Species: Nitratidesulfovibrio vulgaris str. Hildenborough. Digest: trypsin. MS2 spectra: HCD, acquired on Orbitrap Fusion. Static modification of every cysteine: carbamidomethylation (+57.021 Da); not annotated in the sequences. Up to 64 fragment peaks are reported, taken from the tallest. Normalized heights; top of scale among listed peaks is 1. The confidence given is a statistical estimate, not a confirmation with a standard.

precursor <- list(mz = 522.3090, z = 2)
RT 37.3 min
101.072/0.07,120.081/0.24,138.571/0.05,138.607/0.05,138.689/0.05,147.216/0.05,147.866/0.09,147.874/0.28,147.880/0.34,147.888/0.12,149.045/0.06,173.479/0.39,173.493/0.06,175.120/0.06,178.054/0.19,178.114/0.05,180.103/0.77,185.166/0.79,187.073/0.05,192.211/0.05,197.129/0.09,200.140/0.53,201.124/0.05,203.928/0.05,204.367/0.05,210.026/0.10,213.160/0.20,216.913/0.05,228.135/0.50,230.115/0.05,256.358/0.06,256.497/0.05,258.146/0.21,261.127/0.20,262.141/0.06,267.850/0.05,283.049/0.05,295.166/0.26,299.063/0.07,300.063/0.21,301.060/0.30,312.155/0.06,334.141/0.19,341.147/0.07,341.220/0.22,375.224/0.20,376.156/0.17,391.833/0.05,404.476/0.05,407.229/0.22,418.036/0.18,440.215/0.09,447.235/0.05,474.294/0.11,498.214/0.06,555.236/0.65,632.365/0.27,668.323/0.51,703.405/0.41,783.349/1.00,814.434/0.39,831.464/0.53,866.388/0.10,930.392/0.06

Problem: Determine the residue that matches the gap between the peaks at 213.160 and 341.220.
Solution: That is a gap of 128.060, so it matches glutamine (Q) (residue mass 128.059).

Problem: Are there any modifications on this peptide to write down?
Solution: Modifications to report: none.

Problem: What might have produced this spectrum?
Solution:
1. LVQASAVLDK, 99%

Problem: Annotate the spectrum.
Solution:
y2	262.141
y3	375.224
y4	474.294
y6	632.365
y7	703.405
y8	831.464
b2	213.160
b3	341.220
y8-NH3	814.434
y8-H2O^2+	407.229
a2	185.166
internal ASA	230.115
internal SAV	258.146
imm. Q	101.072